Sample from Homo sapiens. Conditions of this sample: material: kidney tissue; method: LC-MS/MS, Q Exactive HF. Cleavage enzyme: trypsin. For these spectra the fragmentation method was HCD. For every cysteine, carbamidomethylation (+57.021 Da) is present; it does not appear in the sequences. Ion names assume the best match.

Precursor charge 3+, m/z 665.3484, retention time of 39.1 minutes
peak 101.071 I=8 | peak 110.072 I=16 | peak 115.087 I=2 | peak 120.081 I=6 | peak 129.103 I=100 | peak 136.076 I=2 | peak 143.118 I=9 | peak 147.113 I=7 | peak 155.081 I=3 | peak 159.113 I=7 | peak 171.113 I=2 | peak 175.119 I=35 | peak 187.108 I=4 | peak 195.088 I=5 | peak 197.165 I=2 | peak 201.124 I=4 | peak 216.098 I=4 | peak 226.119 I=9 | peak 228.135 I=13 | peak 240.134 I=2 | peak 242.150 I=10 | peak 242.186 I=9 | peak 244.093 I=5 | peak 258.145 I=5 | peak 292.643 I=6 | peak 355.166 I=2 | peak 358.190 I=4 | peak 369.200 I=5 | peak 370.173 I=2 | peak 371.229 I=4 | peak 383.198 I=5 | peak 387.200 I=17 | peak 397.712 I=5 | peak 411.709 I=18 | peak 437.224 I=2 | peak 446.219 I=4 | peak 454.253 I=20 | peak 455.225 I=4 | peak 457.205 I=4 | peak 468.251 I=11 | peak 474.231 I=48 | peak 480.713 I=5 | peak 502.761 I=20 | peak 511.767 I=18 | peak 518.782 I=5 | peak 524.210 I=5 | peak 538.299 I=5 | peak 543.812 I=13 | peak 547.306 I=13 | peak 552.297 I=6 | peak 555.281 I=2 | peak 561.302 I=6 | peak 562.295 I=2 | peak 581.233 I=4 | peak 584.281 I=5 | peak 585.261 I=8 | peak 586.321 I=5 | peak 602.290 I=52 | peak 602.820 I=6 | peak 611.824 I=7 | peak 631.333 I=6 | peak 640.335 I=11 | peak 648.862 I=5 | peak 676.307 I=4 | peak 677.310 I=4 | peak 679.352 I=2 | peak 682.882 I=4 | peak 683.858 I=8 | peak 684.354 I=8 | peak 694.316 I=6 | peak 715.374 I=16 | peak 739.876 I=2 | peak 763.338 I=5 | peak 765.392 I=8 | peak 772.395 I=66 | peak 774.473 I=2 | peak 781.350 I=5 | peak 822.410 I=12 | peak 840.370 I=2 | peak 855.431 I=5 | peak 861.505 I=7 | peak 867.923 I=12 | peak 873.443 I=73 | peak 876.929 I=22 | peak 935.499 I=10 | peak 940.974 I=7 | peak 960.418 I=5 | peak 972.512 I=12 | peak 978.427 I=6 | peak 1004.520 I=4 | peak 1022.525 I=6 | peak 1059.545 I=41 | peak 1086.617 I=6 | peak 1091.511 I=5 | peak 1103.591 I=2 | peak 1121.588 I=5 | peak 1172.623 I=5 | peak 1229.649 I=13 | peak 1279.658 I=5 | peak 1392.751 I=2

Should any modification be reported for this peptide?
No, none to report.

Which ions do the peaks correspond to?
y1 +R = 175.119, y3 +PD = 387.200, y4 +S = 474.231, y5 +Q = 602.290, y6 +L = 715.374, y6 2+ = 358.190, y7 +G = 772.395, y8 +T = 873.443, y8 2+ = 437.224, y9 +V = 972.512, y10 +S = 1059.545, y11 +I = 1172.623, y12 +G = 1229.649, y13 2+ +H = 683.858, y16 2+ +EEQ = 876.929, y17 2+ +K = 940.974, b2 +LK = 242.186, b3 +E = 371.229, b6 +EQH = 765.392, b6 2+ = 383.198, b7 +G = 822.410, b7 2+ = 411.709, b8 +I = 935.499, b8 2+ = 468.251, b9 +S = 1022.525, b9 2+ = 511.767, b10 +V = 1121.588, b10 2+ = 561.302, b11 2+ +T = 611.824, b12 +G = 1279.658, b12 2+ = 640.335, b13 +L = 1392.751, y3-NH3 = 370.173, y4-NH3 = 457.205, y5-H2O = 584.281, y5-NH3 = 585.261, y5-H2O 2+ = 292.643, y8-H2O = 855.431, y16-H2O 2+ = 867.923, b9-H2O = 1004.520, b9-H2O 2+ = 502.761, b10-H2O = 1103.591, b10-H2O 2+ = 552.297, b11-H2O 2+ = 602.820, b12-H2O 2+ = 631.333, int. GI-CO = 143.118, int. SV-CO = 159.113, int. GI = 171.113, int. SV = 187.108, int. HG = 195.088, int. IS = 201.124, int. QS = 216.098, int. KE-H2O = 240.134, int. LQ = 242.150, int. KE = 258.145, int. EEQH = 524.210, imm. Q = 101.071, imm. H = 110.072, y13 2+ isotope = 684.354

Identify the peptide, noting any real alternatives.
  LKEEQHGISVTGLQSPDR (99%)

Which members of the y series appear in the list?
y1, y3, y4, y5, y6, y7, y8, y9, y10, y11, y12, y13, y16 and y17.

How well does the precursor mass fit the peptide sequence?
m/z (calc) = 665.3482; error = +0.3 ppm.